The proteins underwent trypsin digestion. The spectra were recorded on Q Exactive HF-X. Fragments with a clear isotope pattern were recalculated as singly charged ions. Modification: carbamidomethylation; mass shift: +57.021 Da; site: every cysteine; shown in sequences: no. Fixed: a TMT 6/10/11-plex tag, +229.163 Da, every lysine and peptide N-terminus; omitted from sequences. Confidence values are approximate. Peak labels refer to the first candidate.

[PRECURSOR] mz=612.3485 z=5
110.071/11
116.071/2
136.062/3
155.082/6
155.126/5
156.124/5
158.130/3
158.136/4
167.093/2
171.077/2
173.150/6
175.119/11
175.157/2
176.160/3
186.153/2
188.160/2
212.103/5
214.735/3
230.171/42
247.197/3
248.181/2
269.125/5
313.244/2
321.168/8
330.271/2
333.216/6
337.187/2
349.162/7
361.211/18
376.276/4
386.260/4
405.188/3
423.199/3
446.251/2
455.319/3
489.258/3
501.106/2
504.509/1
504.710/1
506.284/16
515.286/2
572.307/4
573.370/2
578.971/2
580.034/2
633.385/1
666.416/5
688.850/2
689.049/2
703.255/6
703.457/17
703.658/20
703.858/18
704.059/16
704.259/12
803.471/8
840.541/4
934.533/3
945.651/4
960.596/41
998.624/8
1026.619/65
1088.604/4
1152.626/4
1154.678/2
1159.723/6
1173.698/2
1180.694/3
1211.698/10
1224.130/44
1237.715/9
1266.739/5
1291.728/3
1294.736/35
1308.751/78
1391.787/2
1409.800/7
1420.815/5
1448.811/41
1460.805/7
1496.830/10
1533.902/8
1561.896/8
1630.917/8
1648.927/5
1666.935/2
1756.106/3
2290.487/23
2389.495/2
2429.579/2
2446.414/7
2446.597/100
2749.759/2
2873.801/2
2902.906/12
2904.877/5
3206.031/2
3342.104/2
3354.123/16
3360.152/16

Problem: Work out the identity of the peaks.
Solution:
mz,ion
1308.751,y(10)+
1026.619,b(6)+
230.171,whole tag
1448.811,b(12)+
960.596,y(6)+
1294.736,b(10)+
361.211,b(1)+
506.284,y(4)+
175.119,y(1)+
110.071,immonium H
1211.698,y(9)+
1496.830,y(12)+
1237.715,b(9)+
1630.917,b(14)-H2O+
1533.902,a(13)+
1561.896,b(13)+
998.624,a(6)+
803.471,internal PGGHPK
1409.800,y(11)+
349.162,internal PGGH
333.216,a(1)+
155.082,internal PG
269.125,internal PGGG
666.416,internal PGGPK
1420.815,a(12)+
212.103,internal PGG
1266.739,a(10)+
1648.927,b(14)+
572.307,b(4)+
1180.694,b(8)+
489.258,y(4)-NH3+
455.319,internal PK
1291.728,y(10)-NH3+
423.199,internal PGGGPG
1154.678,y(8)+
515.286,b(3)+
1391.787,b(11)+
1666.935,y(14)+

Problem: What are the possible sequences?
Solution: MPGGPKPGGGPGLSTPGGHPKPPHR - 99%

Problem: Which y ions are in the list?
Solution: y1, y4, y6, y8, y9, y10, y11, y12 and y14.

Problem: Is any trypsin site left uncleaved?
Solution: No site was missed.